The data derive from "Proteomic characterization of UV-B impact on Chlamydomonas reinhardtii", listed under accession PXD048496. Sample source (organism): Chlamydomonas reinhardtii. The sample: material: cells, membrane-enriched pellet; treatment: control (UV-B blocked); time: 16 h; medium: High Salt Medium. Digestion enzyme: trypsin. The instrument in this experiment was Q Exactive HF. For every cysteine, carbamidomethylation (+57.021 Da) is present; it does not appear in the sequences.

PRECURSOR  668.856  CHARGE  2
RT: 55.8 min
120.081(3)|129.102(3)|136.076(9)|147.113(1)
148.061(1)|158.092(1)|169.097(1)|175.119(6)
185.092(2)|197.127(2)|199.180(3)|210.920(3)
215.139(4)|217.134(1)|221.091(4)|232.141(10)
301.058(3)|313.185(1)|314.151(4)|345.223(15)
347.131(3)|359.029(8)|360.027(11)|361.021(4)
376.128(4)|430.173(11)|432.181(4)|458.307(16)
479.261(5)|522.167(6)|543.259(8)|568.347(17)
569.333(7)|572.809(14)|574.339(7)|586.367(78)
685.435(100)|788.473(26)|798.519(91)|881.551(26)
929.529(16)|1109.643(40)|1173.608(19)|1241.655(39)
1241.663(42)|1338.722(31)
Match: YGGNM(+15.99)LVQLLGR [near certain]
Molecular formula: C58H97N17O17S
Monoisotopic mass: 1335.6969 Da
Explained intensity: 58%
Protein match: Translocon Sec61/SecY plug domain-containing protein (CHLRE_03g171350v5, A8IEL6)
Protein positions: 314-325
Species: Chlamydomonas reinhardtii
Residues the ladder does not order: Y1-G2, G3-M5
Ion assignments: [(685.44, "y6+"), (798.52, "y7+"), (586.37, "y5+"), (1109.64, "y11-CH4SO+"), (881.55, "y8-CH4SO+"), (458.31, "y4+"), (345.22, "y3+"), (232.14, "y2+"), (136.08, "imm Y"), (569.33, "y5-NH3+"), (522.17, "b5-NH3+"), (175.12, "y1+"), (376.13, "int. GGNM(+15.99)"), (221.09, "b2+"), (158.09, "y1-NH3+")]